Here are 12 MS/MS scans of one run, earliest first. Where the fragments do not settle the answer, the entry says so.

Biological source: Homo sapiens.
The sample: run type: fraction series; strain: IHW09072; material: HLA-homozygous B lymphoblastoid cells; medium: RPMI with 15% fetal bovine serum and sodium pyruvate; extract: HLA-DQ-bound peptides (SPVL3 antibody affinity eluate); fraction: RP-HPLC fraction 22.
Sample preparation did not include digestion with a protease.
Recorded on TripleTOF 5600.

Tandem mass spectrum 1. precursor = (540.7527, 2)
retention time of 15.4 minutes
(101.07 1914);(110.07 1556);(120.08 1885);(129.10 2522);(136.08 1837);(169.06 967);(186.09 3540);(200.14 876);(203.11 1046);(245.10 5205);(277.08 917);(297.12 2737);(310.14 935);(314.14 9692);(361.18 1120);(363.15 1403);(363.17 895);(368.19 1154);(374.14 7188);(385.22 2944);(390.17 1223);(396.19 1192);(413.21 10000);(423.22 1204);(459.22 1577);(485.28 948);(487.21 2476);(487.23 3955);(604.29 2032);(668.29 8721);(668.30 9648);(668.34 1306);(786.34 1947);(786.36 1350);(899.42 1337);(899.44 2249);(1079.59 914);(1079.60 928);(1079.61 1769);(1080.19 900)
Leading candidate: GQQVPM(+15.99)ELY [high, 95%]
Explained peaks:
(101.07 1914) = none;(110.07 1556) = none;(120.08 1885) = none;(129.10 2522) = none;(136.08 1837) = imm(Y);(169.06 967) = b2-NH3;(186.09 3540) = b2;(200.14 876) = none;(203.11 1046) = none;(245.10 5205) = none;(277.08 917) = M(+15.99)E internal;(297.12 2737) = b3-NH3;(310.14 935) = none;(314.14 9692) = b3;(361.18 1120) = none;(363.15 1403) = none;(363.17 895) = none;(368.19 1154) = none;(374.14 7188) = PM(+15.99)E internal;(385.22 2944) = a4;(390.17 1223) = none;(396.19 1192) = b4-NH3;(413.21 10000) = b4;(423.22 1204) = none;(459.22 1577) = none;(485.28 948) = none;(487.21 2476) = none;(487.23 3955) = none;(604.29 2032) = y5-CH4SO;(668.29 8721) = none;(668.30 9648) = y5;(668.34 1306) = none;(786.34 1947) = b7;(786.36 1350) = none;(899.42 1337) = b8;(899.44 2249) = none;(1079.59 914) = none;(1079.60 928) = none;(1079.61 1769) = none;(1080.19 900) = none

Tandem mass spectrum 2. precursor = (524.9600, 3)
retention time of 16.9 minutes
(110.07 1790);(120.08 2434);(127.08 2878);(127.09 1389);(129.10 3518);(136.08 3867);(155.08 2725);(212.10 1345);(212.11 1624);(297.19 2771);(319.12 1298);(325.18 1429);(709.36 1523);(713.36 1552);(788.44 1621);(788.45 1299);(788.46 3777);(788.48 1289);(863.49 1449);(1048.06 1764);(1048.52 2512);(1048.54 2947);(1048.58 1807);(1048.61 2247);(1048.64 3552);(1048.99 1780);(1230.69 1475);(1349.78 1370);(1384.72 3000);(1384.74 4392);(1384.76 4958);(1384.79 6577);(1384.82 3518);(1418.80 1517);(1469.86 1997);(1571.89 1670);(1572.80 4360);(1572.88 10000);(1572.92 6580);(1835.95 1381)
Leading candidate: GPGISKFVQKVNEIG [very low, 35%]
Explained peaks:
(110.07 1790) = none;(120.08 2434) = imm(F);(127.08 2878) = a2;(127.09 1389) = none;(129.10 3518) = none;(136.08 3867) = none;(155.08 2725) = b2;(212.10 1345) = none;(212.11 1624) = b3;(297.19 2771) = a4;(319.12 1298) = none;(325.18 1429) = b4;(709.36 1523) = none;(713.36 1552) = none;(788.44 1621) = none;(788.45 1299) = none;(788.46 3777) = none;(788.48 1289) = none;(863.49 1449) = none;(1048.06 1764) = none;(1048.52 2512) = none;(1048.54 2947) = none;(1048.58 1807) = none;(1048.61 2247) = none;(1048.64 3552) = none;(1048.99 1780) = none;(1230.69 1475) = y11-H2O;(1349.78 1370) = none;(1384.72 3000) = none;(1384.74 4392) = none;(1384.76 4958) = b13;(1384.79 6577) = none;(1384.82 3518) = none;(1418.80 1517) = y13;(1469.86 1997) = none;(1571.89 1670) = none;(1572.80 4360) = none;(1572.88 10000) = p;(1572.92 6580) = none;(1835.95 1381) = none

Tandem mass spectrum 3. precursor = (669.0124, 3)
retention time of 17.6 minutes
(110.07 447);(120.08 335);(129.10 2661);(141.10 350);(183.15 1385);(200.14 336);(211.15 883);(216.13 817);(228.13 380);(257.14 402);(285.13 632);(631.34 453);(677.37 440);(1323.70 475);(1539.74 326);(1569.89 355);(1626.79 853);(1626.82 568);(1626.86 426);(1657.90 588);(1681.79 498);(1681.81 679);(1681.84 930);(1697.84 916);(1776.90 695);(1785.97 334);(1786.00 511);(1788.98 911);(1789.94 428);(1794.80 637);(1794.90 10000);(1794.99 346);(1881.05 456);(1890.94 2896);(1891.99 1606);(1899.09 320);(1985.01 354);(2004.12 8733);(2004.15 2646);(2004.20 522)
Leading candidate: LPPASSEARNSAFGFQGRL [high, 85%]
Explained peaks:
(110.07 447) = none;(120.08 335) = imm(F);(129.10 2661) = none;(141.10 350) = none;(183.15 1385) = a2;(200.14 336) = none;(211.15 883) = b2;(216.13 817) = none;(228.13 380) = none;(257.14 402) = none;(285.13 632) = none;(631.34 453) = none;(677.37 440) = y6;(1323.70 475) = y12;(1539.74 326) = y14;(1569.89 355) = none;(1626.79 853) = y15;(1626.82 568) = none;(1626.86 426) = none;(1657.90 588) = none;(1681.79 498) = none;(1681.81 679) = none;(1681.84 930) = none;(1697.84 916) = y16;(1776.90 695) = y17-H2O;(1785.97 334) = none;(1786.00 511) = none;(1788.98 911) = none;(1789.94 428) = none;(1794.80 637) = none;(1794.90 10000) = y17;(1794.99 346) = none;(1881.05 456) = none;(1890.94 2896) = none;(1891.99 1606) = none;(1899.09 320) = none;(1985.01 354) = none;(2004.12 8733) = none;(2004.15 2646) = none;(2004.20 522) = none

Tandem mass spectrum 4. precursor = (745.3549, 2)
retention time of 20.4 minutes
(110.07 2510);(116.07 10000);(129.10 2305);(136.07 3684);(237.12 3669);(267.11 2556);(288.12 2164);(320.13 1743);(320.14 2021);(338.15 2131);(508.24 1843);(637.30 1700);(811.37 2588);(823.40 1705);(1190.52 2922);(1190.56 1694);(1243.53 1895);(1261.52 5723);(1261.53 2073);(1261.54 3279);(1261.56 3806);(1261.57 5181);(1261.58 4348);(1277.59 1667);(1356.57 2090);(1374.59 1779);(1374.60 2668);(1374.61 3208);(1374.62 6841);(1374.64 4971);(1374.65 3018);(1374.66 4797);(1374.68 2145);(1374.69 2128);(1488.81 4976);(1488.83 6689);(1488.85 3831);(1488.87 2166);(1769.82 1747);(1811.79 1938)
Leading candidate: unassigned

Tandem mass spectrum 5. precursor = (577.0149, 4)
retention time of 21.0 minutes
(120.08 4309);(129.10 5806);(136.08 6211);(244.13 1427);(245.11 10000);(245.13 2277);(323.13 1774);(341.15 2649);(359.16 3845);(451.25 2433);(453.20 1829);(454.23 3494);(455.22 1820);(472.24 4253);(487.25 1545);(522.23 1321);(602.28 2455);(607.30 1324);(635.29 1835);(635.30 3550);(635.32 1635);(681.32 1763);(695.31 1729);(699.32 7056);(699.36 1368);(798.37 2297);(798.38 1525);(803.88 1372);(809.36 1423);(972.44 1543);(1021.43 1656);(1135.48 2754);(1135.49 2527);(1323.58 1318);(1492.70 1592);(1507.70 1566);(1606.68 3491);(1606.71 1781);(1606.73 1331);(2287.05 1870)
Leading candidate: DDKIYYFFREDNPDKNPE [very high, 98%]
Explained peaks:
(120.08 4309) = imm(F);(129.10 5806) = none;(136.08 6211) = imm(Y);(244.13 1427) = y4^2;(245.11 10000) = y2;(245.13 2277) = none;(323.13 1774) = none;(341.15 2649) = b3-H2O;(359.16 3845) = b3;(451.25 2433) = none;(453.20 1829) = none;(454.23 3494) = b4-H2O;(455.22 1820) = b4-NH3;(472.24 4253) = b4;(487.25 1545) = y4;(522.23 1321) = none;(602.28 2455) = y5;(607.30 1324) = none;(635.29 1835) = none;(635.30 3550) = b5;(635.32 1635) = none;(681.32 1763) = y6-H2O;(695.31 1729) = none;(699.32 7056) = y6;(699.36 1368) = none;(798.37 2297) = b6;(798.38 1525) = none;(803.88 1372) = none;(809.36 1423) = none;(972.44 1543) = none;(1021.43 1656) = none;(1135.48 2754) = none;(1135.49 2527) = none;(1323.58 1318) = none;(1492.70 1592) = b11;(1507.70 1566) = y12;(1606.68 3491) = none;(1606.71 1781) = b12;(1606.73 1331) = none;(2287.05 1870) = none

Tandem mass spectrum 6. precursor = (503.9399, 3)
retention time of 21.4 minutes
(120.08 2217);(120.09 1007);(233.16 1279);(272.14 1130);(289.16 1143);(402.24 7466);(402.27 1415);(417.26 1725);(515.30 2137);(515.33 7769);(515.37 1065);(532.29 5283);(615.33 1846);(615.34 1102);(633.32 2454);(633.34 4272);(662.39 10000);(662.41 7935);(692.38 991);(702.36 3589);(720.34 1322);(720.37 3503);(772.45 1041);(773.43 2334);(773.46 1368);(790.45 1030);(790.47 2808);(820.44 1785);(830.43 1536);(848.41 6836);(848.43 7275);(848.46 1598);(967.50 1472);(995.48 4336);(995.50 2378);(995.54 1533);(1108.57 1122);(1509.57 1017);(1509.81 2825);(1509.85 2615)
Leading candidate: RFIDTSQFILNR [very high, 99%]
Explained peaks:
(120.08 2217) = imm(F);(120.09 1007) = none;(233.16 1279) = none;(272.14 1130) = y2-NH3;(289.16 1143) = y2;(402.24 7466) = y3;(402.27 1415) = none;(417.26 1725) = b3;(515.30 2137) = none;(515.33 7769) = y4;(515.37 1065) = none;(532.29 5283) = b4;(615.33 1846) = b5-H2O;(615.34 1102) = none;(633.32 2454) = none;(633.34 4272) = b5;(662.39 10000) = y5;(662.41 7935) = none;(692.38 991) = none;(702.36 3589) = b6-H2O;(720.34 1322) = none;(720.37 3503) = b6;(772.45 1041) = none;(773.43 2334) = y6-NH3;(773.46 1368) = none;(790.45 1030) = none;(790.47 2808) = y6;(820.44 1785) = none;(830.43 1536) = b7-H2O;(848.41 6836) = none;(848.43 7275) = b7;(848.46 1598) = none;(967.50 1472) = a8;(995.48 4336) = none;(995.50 2378) = b8;(995.54 1533) = none;(1108.57 1122) = b9;(1509.57 1017) = none;(1509.81 2825) = none;(1509.85 2615) = none

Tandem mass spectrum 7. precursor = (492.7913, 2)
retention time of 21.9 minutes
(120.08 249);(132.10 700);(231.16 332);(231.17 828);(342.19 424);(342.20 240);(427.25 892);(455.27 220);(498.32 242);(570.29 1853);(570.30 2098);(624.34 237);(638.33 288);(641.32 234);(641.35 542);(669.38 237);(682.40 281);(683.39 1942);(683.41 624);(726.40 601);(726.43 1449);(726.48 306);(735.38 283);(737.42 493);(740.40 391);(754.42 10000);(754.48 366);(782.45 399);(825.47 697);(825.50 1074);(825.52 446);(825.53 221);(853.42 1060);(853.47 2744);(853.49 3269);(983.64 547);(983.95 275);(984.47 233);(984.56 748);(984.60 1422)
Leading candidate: GQRIDLAVL [high, 95%]
Explained peaks:
(120.08 249) = none;(132.10 700) = y1;(231.16 332) = none;(231.17 828) = y2;(342.19 424) = b3;(342.20 240) = b6^2;(427.25 892) = b8^2;(455.27 220) = b4;(498.32 242) = none;(570.29 1853) = none;(570.30 2098) = b5;(624.34 237) = none;(638.33 288) = none;(641.32 234) = none;(641.35 542) = none;(669.38 237) = none;(682.40 281) = none;(683.39 1942) = b6;(683.41 624) = none;(726.40 601) = none;(726.43 1449) = a7;(726.48 306) = none;(735.38 283) = none;(737.42 493) = none;(740.40 391) = none;(754.42 10000) = b7;(754.48 366) = none;(782.45 399) = none;(825.47 697) = none;(825.50 1074) = a8;(825.52 446) = none;(825.53 221) = none;(853.42 1060) = none;(853.47 2744) = none;(853.49 3269) = b8;(983.64 547) = none;(983.95 275) = none;(984.47 233) = none;(984.56 748) = none;(984.60 1422) = none

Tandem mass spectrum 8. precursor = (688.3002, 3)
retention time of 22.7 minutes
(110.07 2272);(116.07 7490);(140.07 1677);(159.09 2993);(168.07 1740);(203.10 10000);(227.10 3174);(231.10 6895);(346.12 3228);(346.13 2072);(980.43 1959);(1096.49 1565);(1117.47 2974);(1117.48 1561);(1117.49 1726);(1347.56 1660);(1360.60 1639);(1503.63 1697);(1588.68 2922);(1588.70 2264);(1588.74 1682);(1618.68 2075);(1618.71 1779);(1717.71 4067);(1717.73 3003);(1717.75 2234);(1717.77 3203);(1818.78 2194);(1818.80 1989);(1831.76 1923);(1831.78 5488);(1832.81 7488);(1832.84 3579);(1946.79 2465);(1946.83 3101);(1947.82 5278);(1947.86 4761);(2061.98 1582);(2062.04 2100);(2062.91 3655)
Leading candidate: TEDVYDCRVEHWGLDEP [high, 90%]
Explained peaks:
(110.07 2272) = none;(116.07 7490) = y1;(140.07 1677) = none;(159.09 2993) = imm(W);(168.07 1740) = none;(203.10 10000) = a2;(227.10 3174) = none;(231.10 6895) = b2;(346.12 3228) = b3;(346.13 2072) = none;(980.43 1959) = none;(1096.49 1565) = none;(1117.47 2974) = none;(1117.48 1561) = none;(1117.49 1726) = none;(1347.56 1660) = b11;(1360.60 1639) = none;(1503.63 1697) = none;(1588.68 2922) = none;(1588.70 2264) = none;(1588.74 1682) = none;(1618.68 2075) = y13;(1618.71 1779) = none;(1717.71 4067) = none;(1717.73 3003) = none;(1717.75 2234) = none;(1717.77 3203) = y14;(1818.78 2194) = b15;(1818.80 1989) = none;(1831.76 1923) = none;(1831.78 5488) = none;(1832.81 7488) = none;(1832.84 3579) = none;(1946.79 2465) = none;(1946.83 3101) = none;(1947.82 5278) = b16;(1947.86 4761) = none;(2061.98 1582) = none;(2062.04 2100) = none;(2062.91 3655) = none

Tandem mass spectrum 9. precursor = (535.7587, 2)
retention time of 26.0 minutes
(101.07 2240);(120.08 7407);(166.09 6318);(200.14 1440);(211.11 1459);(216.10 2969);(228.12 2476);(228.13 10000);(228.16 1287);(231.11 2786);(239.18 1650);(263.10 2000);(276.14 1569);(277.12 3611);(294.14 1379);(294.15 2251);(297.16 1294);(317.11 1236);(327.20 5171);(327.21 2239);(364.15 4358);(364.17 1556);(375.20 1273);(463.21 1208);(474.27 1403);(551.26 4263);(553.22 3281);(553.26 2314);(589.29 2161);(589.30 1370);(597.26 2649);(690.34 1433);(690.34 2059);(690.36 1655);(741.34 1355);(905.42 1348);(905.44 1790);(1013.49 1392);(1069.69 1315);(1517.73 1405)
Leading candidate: VQVFDTSQF [very high, 98%]
Explained peaks:
(101.07 2240) = none;(120.08 7407) = imm(F);(166.09 6318) = y1;(200.14 1440) = a2;(211.11 1459) = none;(216.10 2969) = SQ internal;(228.12 2476) = none;(228.13 10000) = b2;(228.16 1287) = none;(231.11 2786) = none;(239.18 1650) = none;(263.10 2000) = FD internal;(276.14 1569) = none;(277.12 3611) = y2-NH3;(294.14 1379) = none;(294.15 2251) = y2;(297.16 1294) = none;(317.11 1236) = none;(327.20 5171) = b3;(327.21 2239) = none;(364.15 4358) = y3-NH3;(364.17 1556) = none;(375.20 1273) = QVF internal;(463.21 1208) = none;(474.27 1403) = b4;(551.26 4263) = none;(553.22 3281) = none;(553.26 2314) = none;(589.29 2161) = none;(589.30 1370) = b5;(597.26 2649) = y5;(690.34 1433) = none;(690.34 2059) = b6;(690.36 1655) = none;(741.34 1355) = none;(905.42 1348) = none;(905.44 1790) = b8;(1013.49 1392) = none;(1069.69 1315) = none;(1517.73 1405) = none

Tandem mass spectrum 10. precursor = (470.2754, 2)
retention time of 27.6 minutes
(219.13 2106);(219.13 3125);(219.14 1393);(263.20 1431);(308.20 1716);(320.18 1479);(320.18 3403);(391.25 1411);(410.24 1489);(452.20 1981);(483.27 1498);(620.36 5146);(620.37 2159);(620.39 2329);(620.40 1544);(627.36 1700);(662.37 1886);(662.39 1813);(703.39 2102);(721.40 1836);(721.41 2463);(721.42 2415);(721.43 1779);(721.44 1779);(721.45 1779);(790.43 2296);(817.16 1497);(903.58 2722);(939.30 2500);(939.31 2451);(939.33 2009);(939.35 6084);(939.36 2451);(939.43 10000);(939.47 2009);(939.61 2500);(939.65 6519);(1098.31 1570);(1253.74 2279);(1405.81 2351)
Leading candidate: no reliable match

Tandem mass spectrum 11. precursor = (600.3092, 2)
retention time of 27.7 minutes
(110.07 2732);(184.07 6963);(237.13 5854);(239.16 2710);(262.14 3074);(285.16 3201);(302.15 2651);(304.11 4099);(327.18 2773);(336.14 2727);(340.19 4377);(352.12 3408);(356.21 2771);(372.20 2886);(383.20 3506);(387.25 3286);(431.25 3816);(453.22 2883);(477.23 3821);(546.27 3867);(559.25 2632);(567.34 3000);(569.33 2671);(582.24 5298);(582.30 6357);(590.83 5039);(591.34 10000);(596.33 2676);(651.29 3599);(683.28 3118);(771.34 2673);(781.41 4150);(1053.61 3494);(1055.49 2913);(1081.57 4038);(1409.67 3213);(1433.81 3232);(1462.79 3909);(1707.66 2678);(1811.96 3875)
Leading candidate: unidentified

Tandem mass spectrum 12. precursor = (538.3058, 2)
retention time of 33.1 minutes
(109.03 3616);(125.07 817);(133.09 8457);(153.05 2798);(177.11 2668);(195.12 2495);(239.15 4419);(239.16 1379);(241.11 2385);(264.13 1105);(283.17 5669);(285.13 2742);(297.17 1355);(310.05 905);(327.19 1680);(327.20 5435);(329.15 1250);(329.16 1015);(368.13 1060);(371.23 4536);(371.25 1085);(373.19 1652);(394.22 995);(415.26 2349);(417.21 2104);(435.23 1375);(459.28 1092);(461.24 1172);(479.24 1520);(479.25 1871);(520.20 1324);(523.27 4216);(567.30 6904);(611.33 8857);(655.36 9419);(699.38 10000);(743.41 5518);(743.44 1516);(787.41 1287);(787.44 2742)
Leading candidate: unknown